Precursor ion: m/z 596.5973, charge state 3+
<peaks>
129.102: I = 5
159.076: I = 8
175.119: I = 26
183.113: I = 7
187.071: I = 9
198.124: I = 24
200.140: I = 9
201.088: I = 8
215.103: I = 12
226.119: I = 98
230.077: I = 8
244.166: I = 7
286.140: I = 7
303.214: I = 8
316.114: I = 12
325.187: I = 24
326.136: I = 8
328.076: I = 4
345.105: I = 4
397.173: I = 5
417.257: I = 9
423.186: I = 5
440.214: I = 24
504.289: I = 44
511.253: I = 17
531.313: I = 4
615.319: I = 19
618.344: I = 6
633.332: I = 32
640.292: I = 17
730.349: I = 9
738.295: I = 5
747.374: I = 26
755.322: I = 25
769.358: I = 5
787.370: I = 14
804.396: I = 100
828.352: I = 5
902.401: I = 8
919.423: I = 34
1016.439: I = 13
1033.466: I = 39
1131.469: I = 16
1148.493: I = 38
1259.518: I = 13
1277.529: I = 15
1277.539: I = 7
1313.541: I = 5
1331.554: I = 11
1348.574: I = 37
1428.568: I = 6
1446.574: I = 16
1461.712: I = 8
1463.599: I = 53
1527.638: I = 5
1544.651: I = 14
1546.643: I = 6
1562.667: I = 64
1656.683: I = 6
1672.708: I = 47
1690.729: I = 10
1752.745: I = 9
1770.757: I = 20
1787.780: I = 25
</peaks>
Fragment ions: 159.076: int DA-CO, 175.119: y1, 187.071: int DA, 198.124: a2, 201.088: int AE, 215.103: int VD, 226.119: b2, 230.077: int DN, 286.140: int VDA, 303.214: y2, 316.114: int DAE, 325.187: b3, 345.105: int DND, 417.257: y3, 423.186: b4-NH3, 440.214: b4, 504.289: y4, 511.253: b5, 615.319: y5-H2O, 633.332: y5, 640.292: b6, 730.349: y6-NH3, 738.295: b7-NH3, 747.374: y6, 755.322: b7, 787.370: y7-NH3, 804.396: y7, 902.401: y8-NH3, 919.423: y8, 1016.439: y9-NH3, 1033.466: y9, 1131.469: y10-NH3, 1148.493: y10, 1259.518: y11-H2O, 1277.539: y11, 1331.554: y12-NH3, 1348.574: y12, 1446.574: y13-NH3, 1463.599: y13, 1544.651: y14-H2O, 1562.667: y14, 1672.708: y15-H2O, 1690.729: y15, 1787.780: p
Possible peptides: {"PQVDAEDNDGNESNKR": 0.99}
Modifications: none; Mass error: -1.0 ppm; Intensity explained: 88%; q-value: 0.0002; Order not shown by the fragments: none

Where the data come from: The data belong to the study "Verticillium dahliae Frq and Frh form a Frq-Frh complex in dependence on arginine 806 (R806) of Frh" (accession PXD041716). The material is from Verticillium dahliae JR2. Sample details: strain: JR2; material: mycelium; medium: simulated xylem medium; time: 2 days; extract: GFP pull-down eluate. Digestion protease: trypsin. The spectra were recorded on Q Exactive HF. Where isotope peaks gave a fragment's charge, it was converted to its singly charged m/z.